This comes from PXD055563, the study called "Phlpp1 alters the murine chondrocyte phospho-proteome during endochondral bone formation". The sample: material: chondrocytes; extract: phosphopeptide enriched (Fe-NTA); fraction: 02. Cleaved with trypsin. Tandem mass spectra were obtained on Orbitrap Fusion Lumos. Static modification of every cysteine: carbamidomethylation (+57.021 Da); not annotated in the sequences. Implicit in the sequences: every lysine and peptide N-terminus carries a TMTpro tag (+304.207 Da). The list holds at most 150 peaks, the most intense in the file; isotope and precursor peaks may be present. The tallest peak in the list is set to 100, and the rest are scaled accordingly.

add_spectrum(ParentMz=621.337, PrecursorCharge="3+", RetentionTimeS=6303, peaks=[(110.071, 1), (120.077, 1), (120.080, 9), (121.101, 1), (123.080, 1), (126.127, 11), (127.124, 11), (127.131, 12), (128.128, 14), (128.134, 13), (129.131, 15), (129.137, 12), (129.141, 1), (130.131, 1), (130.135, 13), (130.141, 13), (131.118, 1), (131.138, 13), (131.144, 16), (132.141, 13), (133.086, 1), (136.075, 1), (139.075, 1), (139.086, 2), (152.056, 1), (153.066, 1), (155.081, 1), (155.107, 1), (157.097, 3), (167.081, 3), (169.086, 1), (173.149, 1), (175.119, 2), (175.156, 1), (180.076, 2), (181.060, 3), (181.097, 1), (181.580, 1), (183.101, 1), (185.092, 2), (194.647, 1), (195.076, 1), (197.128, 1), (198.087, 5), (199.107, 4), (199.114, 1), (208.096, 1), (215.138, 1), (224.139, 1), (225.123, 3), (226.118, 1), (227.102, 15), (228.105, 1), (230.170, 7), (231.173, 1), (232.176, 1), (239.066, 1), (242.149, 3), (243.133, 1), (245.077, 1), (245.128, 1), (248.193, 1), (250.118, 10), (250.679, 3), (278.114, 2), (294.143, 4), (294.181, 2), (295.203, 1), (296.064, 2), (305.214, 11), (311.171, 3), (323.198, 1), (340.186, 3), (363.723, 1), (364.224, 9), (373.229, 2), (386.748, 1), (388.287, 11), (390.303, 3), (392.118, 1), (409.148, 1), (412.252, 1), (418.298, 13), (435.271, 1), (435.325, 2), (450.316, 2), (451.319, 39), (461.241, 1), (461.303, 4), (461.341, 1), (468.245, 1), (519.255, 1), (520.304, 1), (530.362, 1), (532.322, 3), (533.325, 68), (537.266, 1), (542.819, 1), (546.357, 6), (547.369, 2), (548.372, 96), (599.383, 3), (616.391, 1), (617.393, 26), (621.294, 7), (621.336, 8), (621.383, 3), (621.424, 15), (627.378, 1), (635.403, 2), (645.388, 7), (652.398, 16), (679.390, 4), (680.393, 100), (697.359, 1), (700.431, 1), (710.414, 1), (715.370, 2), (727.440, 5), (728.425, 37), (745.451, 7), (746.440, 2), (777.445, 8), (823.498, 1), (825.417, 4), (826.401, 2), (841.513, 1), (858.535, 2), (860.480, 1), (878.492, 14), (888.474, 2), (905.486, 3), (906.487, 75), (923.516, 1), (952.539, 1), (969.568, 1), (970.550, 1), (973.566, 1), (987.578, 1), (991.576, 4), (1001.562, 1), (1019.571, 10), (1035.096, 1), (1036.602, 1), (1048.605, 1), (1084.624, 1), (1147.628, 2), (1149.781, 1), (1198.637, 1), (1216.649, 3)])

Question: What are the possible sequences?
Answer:
1) LDFPELQS[+79.9663]PK (0.99)

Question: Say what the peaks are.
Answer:
680.393	b3
548.372	y2
906.487	b5
533.325	b2
451.319	y1
617.393	y3-H3PO4
131.144	reporter
652.398	a3
227.102	PE internal
129.131	reporter
128.128	reporter
878.492	a5
131.138	reporter
418.298	b1
130.135	reporter
132.141	reporter
128.134	reporter
130.141	reporter
129.137	reporter
127.131	reporter
126.127	reporter
127.124	reporter
305.214	tag ion
1019.571	b6
120.080	imm. F
621.336	prec 3+
777.445	b4
745.451	y4-H3PO4
199.107	PE-CO internal
991.576	a6
825.417	y4-H2O
390.303	a1
242.149	LQ internal
1216.649	b8-H3PO4
225.123	EL-H2O internal
340.186	PEL internal
715.370	y3
373.229	y4-H3PO4 2+
1147.628	b7
888.474	b5-H2O
858.535	y5-H3PO4
296.064	QS[+79.9663] internal
826.401	y4-NH3
697.359	y3-H2O
542.819	y7-H3PO4 2+
987.578	y6-H3PO4
468.245	PELQ internal
409.148	LQS[+79.9663] internal
1001.562	b6-H2O
228.105	PE internal M+1
530.362	y2-H2O
1084.624	y7-H3PO4
130.131	reporter
245.128	FP internal
129.141	reporter
243.133	EL internal
215.138	EL-CO internal

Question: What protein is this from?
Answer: Selenocysteine insertion sequence-binding protein 2 (Secisbp2, Q3U1C4), residues 222 to 231.

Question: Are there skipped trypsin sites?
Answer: No missed sites.

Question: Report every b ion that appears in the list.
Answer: b1, b2, b3, b4, b5, b6 and b7.